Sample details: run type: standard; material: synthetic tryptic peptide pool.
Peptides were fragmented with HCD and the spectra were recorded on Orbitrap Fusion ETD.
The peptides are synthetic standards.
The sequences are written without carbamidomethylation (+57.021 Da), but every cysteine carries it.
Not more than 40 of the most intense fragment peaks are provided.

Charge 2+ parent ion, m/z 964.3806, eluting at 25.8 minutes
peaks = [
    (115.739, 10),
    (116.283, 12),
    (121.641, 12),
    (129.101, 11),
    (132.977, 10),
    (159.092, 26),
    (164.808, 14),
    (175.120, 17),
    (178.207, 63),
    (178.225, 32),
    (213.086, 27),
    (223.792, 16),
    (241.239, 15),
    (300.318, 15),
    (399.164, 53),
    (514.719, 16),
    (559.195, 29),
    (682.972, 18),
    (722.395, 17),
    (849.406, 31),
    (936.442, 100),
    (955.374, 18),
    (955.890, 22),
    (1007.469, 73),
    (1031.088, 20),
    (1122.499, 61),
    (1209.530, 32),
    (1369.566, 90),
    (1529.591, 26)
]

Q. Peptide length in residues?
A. It contains 17 residues.

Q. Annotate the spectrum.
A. 159.092 Imm-W, 175.120 y1, 213.086 b2, 399.164 b3, 559.195 b4, 849.406 y8, 936.442 y9, 955.374 precursor-H2O^2+, 955.890 precursor-H2O^2+ 13C, 1007.469 y10, 1122.499 y11, 1209.530 y12, 1369.566 y13, 1529.591 y14

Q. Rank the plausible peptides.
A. {"PDWCCSDASGSNSESLR": "very high"}

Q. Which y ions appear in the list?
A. y1, y8, y9, y10, y11, y12, y13 and y14.

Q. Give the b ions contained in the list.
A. b2, b3 and b4.

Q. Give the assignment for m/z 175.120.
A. The peak at m/z 175.120 is assigned to y1, which represents the last residue (R), charge 1+.

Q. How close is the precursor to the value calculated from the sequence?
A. The deviation from the calculated m/z of 964.3809 is -0.3 ppm.